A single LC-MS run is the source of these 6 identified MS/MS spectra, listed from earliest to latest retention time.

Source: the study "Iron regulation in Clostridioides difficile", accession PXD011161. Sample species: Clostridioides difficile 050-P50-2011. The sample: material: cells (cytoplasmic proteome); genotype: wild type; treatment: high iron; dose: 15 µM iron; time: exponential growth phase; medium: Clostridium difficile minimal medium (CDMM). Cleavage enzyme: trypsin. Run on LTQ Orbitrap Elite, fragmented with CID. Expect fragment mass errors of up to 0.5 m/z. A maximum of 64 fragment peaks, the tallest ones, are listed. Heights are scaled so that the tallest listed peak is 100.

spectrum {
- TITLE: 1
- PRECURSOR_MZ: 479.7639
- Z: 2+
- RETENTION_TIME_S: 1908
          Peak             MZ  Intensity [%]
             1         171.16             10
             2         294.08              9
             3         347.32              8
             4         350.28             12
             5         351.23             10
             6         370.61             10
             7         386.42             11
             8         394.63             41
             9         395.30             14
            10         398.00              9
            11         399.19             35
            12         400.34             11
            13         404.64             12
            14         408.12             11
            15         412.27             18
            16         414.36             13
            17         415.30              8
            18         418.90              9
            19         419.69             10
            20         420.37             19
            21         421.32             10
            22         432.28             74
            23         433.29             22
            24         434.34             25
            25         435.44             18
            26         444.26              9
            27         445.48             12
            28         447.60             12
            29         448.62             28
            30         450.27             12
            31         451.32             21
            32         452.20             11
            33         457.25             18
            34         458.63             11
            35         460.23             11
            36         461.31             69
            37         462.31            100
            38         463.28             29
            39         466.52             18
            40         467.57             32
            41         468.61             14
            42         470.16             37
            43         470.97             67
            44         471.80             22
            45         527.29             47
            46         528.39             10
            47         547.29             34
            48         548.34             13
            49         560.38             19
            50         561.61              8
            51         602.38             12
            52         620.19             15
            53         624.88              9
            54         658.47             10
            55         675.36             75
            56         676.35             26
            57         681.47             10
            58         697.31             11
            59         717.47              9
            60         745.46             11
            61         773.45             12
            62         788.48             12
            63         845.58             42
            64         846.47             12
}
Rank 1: IGIQDPTSK 0.99
Modifications: none
Elemental formula: C41H71N11O15
Order not shown by the fragments: P6-K9
Fragment ions: {"432.28": "y4", "547.29": "y5", "675.36": "y6", "788.48": "y7", "394.63": "y7²⁺", "845.58": "y8", "171.16": "b2", "412.27": "b4", "527.29": "b5", "395.30": "b4-NH3", "470.97": "parent-H2O²⁺", "433.29": "y4 isotope", "528.39": "b5 isotope", "548.34": "y5 isotope", "676.35": "y6 isotope", "846.47": "y8 isotope"}

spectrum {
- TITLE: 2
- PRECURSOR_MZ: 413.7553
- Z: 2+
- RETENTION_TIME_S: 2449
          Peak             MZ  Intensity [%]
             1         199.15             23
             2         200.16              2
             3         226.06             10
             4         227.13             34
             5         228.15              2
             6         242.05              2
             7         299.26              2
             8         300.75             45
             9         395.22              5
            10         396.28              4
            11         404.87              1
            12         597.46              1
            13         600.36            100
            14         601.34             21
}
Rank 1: LLPAIGDK 0.90
Modifications: none
Elemental formula: C38H67N9O11
Order not shown by the fragments: P3-A4, I5-K8
Fragment ions: {"600.36": "y6", "300.75": "y6²⁺", "227.13": "b2", "395.22": "b4", "199.15": "a2", "601.34": "y6 isotope"}

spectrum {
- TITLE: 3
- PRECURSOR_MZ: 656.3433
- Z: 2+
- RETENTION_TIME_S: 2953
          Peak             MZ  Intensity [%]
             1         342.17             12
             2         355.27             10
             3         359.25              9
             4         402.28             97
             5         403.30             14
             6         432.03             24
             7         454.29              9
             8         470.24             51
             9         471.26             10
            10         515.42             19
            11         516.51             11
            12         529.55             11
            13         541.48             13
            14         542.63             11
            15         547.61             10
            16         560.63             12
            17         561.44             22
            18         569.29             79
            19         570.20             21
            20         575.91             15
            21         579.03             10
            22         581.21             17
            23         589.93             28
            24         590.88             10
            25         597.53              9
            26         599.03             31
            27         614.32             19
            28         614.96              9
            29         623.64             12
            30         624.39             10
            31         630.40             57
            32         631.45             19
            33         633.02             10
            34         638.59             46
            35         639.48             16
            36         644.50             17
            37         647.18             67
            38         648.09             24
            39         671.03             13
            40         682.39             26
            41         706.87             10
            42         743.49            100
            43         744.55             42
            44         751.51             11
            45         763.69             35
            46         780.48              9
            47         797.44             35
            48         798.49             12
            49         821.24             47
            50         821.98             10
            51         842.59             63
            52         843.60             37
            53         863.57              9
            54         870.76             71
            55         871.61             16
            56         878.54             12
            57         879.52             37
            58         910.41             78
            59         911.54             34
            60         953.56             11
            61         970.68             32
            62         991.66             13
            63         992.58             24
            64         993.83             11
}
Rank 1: DPEQVIDIPASK 0.99
Modifications: none
Elemental formula: C57H94N14O21
From protein: DNA-binding protein HU (hbs, A0A031WHB1)
Order not shown by the fragments: P2-E3, P9-K12
Fragment ions: {"402.28": "y4", "515.42": "y5", "630.40": "y6", "743.49": "y7", "842.59": "y8", "970.68": "y9", "599.03": "y11²⁺", "342.17": "b3", "470.24": "b4", "569.29": "b5", "682.39": "b6", "797.44": "b7", "910.41": "b8", "953.56": "y9-NH3", "647.18": "parent-H2O²⁺", "403.30": "y4 isotope", "471.26": "b4 isotope", "570.20": "b5 isotope", "631.45": "y6 isotope", "744.55": "y7 isotope", "798.49": "b7 isotope", "843.60": "y8 isotope", "911.54": "b8 isotope"}

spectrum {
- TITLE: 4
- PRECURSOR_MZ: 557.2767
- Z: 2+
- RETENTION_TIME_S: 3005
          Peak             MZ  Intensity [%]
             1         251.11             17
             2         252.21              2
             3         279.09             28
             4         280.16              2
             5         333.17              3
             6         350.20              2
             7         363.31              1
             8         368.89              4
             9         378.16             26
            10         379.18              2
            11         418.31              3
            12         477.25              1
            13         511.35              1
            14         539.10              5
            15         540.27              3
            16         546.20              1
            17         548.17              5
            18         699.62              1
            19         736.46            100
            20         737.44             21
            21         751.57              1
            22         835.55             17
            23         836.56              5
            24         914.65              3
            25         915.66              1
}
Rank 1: DYVPYITDK 0.90
Modifications: none
Elemental formula: C52H76N10O17
Order not shown by the fragments: D1-Y2, P4-I6, T7-K9
Fragment ions: {"363.31": "y3", "736.46": "y6", "368.89": "y6²⁺", "835.55": "y7", "418.31": "y7²⁺", "279.09": "b2", "378.16": "b3", "251.11": "a2", "350.20": "a3", "379.18": "b3 isotope", "737.44": "y6 isotope", "836.56": "y7 isotope"}

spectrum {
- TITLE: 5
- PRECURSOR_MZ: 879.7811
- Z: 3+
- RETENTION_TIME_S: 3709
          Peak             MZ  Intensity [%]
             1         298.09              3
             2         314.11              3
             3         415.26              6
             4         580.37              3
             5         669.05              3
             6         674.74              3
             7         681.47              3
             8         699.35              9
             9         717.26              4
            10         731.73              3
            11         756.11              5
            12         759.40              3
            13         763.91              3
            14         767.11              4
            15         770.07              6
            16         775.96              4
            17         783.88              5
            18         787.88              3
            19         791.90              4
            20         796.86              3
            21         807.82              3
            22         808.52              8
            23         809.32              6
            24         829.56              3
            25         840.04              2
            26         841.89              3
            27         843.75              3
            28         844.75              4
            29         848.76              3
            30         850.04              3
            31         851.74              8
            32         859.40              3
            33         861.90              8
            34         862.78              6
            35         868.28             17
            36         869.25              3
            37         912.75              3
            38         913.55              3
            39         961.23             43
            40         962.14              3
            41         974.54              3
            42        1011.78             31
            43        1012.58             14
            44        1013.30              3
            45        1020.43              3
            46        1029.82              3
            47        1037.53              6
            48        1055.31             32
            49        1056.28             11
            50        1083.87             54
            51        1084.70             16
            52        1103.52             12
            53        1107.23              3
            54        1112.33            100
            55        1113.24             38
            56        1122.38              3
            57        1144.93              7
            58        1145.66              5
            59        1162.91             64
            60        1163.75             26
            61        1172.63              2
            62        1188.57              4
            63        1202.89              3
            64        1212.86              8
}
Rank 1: VDVTGGSTPSAVAVSGFVTKDDTDLAK 0.90
Modifications: none
Elemental formula: C113H185N29O43
From protein: Precursor of the S-layer proteins (slpA, Q183M8)
Order not shown by the fragments: V1-D2, P9-V12, A13-K27
Fragment ions: {"783.88": "y15²⁺", "961.23": "y19²⁺", "1011.78": "y20²⁺", "1055.31": "y21²⁺", "1083.87": "y22²⁺", "1112.33": "y23²⁺", "1162.91": "y24²⁺", "808.52": "y25³⁺", "415.26": "b4", "717.26": "b8", "759.40": "y7-H2O", "699.35": "b8-H2O or y13²⁺", "1103.52": "y23-NH3²⁺ or y23-H2O²⁺"}

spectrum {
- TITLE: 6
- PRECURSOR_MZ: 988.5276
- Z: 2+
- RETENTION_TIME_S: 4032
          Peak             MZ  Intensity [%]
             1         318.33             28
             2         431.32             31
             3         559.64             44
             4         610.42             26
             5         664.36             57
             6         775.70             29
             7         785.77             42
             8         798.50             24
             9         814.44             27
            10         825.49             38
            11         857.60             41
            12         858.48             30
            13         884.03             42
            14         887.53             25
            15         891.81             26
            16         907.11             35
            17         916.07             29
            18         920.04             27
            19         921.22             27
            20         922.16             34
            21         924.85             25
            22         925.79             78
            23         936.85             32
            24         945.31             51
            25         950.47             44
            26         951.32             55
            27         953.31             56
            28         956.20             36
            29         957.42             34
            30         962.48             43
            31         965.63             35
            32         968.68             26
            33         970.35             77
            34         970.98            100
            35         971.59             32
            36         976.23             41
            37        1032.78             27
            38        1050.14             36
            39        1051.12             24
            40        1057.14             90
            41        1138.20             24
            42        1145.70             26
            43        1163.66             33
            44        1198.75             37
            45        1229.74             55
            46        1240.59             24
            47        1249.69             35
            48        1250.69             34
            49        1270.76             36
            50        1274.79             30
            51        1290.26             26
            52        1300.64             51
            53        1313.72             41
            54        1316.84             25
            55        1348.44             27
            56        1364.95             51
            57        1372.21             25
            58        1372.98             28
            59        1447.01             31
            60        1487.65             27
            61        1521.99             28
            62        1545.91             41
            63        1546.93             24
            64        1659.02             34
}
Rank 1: DVLSVVNSGGQYQVVIGNK 0.90
Modifications: none
Elemental formula: C86H142N24O29
Order not shown by the fragments: D1-N7, G9-V15, G17-K19
Fragment ions: {"318.33": "y3", "431.32": "y4", "1249.69": "y12", "814.44": "b8", "1545.91": "b15", "1659.02": "b16", "1145.70": "y11-NH3", "1250.69": "y12 isotope", "1546.93": "b15 isotope"}